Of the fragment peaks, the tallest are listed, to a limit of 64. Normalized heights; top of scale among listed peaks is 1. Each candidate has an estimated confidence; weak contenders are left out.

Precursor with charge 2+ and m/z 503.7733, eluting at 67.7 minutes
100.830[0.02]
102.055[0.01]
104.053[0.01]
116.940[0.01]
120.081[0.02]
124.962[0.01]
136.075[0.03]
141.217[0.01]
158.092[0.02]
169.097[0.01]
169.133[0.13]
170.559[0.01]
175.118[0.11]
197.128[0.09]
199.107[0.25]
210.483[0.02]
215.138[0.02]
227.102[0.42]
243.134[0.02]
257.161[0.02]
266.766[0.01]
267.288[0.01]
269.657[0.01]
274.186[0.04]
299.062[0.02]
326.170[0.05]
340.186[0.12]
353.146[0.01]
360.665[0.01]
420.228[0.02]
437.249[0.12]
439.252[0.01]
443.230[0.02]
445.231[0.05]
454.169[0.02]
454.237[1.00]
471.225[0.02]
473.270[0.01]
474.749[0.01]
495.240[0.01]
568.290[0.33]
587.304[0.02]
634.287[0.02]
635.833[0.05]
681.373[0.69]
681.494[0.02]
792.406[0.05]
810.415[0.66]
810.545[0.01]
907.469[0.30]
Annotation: y1 175.12; y2 274.19; y3 437.25; y4 568.29; y5 681.37; y6 810.42; y7 907.47; y7++ 454.24; b2 197.13; b3 326.17; b4 439.25; y1-NH3 158.09; y2-NH3 257.16; y6-H2O 792.41; y7-H2O++ 445.23; a2 169.13; internal PE-CO 199.11; internal EL-CO 215.14; internal PE 227.10; internal EL 243.13; internal PEL 340.19; internal PELM 471.23; internal PELMY 634.29; immonium E 102.06; immonium M 104.05; immonium Y 136.08
Proposed sequence: VPELMYVR
Reliability: almost certain, 99%
PTMs: none; Monoisotopic mass: 1005.5317 Da; Error: +0.3 ppm; Intensity explained: 92%; Bond coverage: 7 of 7

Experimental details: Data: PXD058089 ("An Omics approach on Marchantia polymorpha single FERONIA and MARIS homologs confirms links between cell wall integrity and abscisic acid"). In terms of species, the sample is from Marchantia polymorpha. The sample: run type: fraction series; material: thallus with rhizoids; pooled conditions: Tak-1, Tak-2, Mpfer-1, Mpmri-1; extract: strong cation exchange fractionation; fraction: SCX fraction 7. Enzyme: trypsin. Instrument: Q Exactive Plus (fragmentation by HCD).